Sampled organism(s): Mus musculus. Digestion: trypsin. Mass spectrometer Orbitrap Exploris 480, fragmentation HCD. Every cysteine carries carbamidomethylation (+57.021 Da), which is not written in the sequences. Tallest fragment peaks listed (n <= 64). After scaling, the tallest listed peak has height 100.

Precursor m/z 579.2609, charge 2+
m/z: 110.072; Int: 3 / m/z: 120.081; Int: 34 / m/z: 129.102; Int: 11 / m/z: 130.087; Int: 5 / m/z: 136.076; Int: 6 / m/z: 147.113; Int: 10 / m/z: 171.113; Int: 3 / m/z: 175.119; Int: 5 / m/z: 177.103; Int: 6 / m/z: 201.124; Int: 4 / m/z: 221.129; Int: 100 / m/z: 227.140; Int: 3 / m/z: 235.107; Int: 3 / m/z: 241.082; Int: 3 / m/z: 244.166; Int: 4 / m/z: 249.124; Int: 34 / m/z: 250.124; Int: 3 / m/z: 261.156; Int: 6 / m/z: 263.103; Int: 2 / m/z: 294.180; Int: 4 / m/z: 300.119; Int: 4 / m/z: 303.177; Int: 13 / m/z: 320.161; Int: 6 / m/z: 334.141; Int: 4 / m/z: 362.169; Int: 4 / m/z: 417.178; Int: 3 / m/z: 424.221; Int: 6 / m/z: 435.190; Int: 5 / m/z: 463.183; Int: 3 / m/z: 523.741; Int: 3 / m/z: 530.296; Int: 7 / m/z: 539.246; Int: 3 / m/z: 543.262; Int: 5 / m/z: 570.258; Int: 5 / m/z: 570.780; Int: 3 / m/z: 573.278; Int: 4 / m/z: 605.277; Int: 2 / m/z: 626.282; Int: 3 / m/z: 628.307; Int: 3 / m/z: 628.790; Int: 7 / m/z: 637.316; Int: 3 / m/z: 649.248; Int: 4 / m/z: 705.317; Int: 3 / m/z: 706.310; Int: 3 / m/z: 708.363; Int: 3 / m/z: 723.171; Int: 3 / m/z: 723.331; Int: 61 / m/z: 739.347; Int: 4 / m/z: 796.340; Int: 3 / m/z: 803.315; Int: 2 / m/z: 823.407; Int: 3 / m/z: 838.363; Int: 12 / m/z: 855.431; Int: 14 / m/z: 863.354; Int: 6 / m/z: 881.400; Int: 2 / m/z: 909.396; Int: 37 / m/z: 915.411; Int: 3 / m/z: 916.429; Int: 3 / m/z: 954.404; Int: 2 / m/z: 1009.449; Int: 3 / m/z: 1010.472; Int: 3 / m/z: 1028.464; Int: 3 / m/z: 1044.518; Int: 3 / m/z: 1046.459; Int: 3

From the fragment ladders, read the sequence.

For precursor m/z 579.2609 and charge 2+: neutral mass 1156.507 Da.

y-ion series, C-terminus onward, starting at 19.018 (water plus a proton):
y1 147.113: +128.095 = K
y2 261.156: +114.043 = N
y3 424.221: +163.065 = Y
y4 539.246: +115.025 = D
y5 626.282: +87.036 = S
y6 723.331: +97.049 = P
y7 838.363: +115.032 = D
y8 909.396: +71.033 = A
Last y ion to MH+: 248.12 = a gap (could be F + T, in either order)

The b series is read from the N-terminus and starts from a proton (1.007):
b2 249.124: +248.117 = a gap (could be F + T, in either order)
b3 320.161: +71.037 = A
b4 435.190: +115.029 = D

The steps fix [248.117 Da]ADPSDYNK, where a mass stands for residues that they leave open.

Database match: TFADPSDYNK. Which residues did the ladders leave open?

248.117 Da is TF, whose residues add up to 248.116.
Total: 1156.504 Da calculated, 1156.507 Da from the precursor.

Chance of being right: 0.99
Identified fragments:
  120.081 imm(F)
  129.102 y1-H2O
  130.087 y1-NH3
  136.076 imm(Y)
  147.113 y1
  221.129 a2
  249.124 b2
  261.156 y2
  300.119 internal-DPS
  320.161 b3
  334.141 internal-FAD
  362.169 y6²⁺
  417.178 b4-H2O
  424.221 y3
  435.190 b4
  463.183 internal-PSDY
  539.246 y4
  570.258 p-H2O²⁺
  626.282 y5
  705.317 y6-H2O
  706.310 y6-NH3
  723.331 y6
  838.363 y7
  909.396 y8